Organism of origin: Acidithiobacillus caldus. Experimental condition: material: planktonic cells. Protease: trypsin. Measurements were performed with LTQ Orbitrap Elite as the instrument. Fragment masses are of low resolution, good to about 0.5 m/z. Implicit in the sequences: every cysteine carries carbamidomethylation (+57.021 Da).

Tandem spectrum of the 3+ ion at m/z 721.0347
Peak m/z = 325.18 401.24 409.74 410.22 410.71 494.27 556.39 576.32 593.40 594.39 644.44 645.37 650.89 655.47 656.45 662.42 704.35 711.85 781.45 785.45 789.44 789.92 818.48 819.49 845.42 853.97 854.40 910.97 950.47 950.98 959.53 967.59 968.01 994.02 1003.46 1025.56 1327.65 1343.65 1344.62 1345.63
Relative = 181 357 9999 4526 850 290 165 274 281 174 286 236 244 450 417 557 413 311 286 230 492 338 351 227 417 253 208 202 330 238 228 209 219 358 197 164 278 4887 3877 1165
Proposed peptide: LNNLEYNPNRDPQVYRR, 0.99
Modifications: none | Formula: C93H145N31O29 | Intensity explained: 64% | Cleavages seen: 8 of 16 | Measured neutral mass: 2160.082 Da | Order not fixed by the main ion series: L1-N2, N3-L4, Y6-N7, P8-D11, P12-Q13, Y15-R16
Matched peaks:
mz,ion
409.74,y6++
494.27,y3
576.32,y4-NH3
593.40,y4
650.89,y10++
704.35,y5-NH3
711.85,b12-H2O++
789.44,y12++
818.48,y6
819.49,y6 isotope
853.97,y13++
967.59,y15++
994.02,b16++
1343.65,b11
1344.62,b11 isotope